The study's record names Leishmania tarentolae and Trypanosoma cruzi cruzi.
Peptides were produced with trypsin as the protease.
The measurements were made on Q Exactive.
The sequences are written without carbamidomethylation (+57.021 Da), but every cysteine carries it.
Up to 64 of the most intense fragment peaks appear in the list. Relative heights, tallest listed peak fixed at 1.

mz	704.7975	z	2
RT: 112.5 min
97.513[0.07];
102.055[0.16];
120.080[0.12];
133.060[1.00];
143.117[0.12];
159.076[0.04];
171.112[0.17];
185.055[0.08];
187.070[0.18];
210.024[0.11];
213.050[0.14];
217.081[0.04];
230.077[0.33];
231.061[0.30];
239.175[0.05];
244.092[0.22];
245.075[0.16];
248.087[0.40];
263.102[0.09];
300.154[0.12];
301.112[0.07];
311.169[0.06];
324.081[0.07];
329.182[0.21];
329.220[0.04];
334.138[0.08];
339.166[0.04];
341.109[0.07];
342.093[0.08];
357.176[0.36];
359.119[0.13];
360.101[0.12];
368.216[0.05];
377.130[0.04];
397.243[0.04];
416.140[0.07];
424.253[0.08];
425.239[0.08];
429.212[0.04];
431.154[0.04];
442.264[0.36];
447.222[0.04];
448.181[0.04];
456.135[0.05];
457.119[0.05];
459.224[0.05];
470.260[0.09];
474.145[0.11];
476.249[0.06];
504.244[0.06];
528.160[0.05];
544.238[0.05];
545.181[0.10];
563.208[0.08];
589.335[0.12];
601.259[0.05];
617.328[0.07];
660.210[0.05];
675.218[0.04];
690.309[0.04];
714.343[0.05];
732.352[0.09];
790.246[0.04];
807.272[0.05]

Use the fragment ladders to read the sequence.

The precursor appears at m/z 704.7975 with charge 2+; its neutral mass is 1407.580 Da.

From the C-terminus, the y series, with water plus one proton (19.018) as its origin:
y1 133.060: +114.042 = N
y2 248.087: +115.027 = D
y3 377.130: +129.043 = E
Intact peptide (MH+) less the final y ion: 1031.46 = an open gap

b series (read from the N-terminus; start 1.007, a proton):
b2 171.112: +170.105 = maybe A + V, or G + L/I; order not shown
b3 300.154: +129.042 = E
b4 357.176: +57.022 = G
b5 470.260: +113.084 = L/I
b6 617.328: +147.068 = F
b7 732.352: +115.024 = D

Across the two ladders, b 732.352 to the complement of y 377.130: 300.11 = maybe H + Y, or N + W; order not shown

Together the steps give {170.105}EGLFD{300.11}EDN, with each open stretch written as its mass. Read L as L or I.

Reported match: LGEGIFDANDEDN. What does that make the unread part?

170.105: LG, 170.106 by calculation
300.11: AND, 300.107 by calculation
Peptide mass: 1407.579 Da (calculated).

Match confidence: 0.99
Peak annotations: imm(E) at 102.055 | imm(F) at 120.080 | y1 at 133.060 | a2 at 143.117 | int. GE-CO at 159.076 | b2 at 171.112 | int. GE at 187.070 | int. DE-CO at 217.081 | y2-H2O at 230.077 | y2-NH3 at 231.061 | int. GEG at 244.092 | int. DE at 245.075 | y2 at 248.087 | int. FD at 263.102 | b3 at 300.154 | int. DAN at 301.112 | a4 at 329.182 | int. FDA at 334.138 | b4-H2O at 339.166 | b4 at 357.176 | y3-H2O at 359.119 | y3-NH3 at 360.101 | y3 at 377.130 | int. DAND at 416.140 | a5 at 442.264 | int. EGIF at 447.222 | int. FDAN at 448.181 | b5 at 470.260 | y4-H2O at 474.145 | a6 at 589.335 | b6 at 617.328 | y6-NH3 at 660.210 | b7-H2O at 714.343 | b7 at 732.352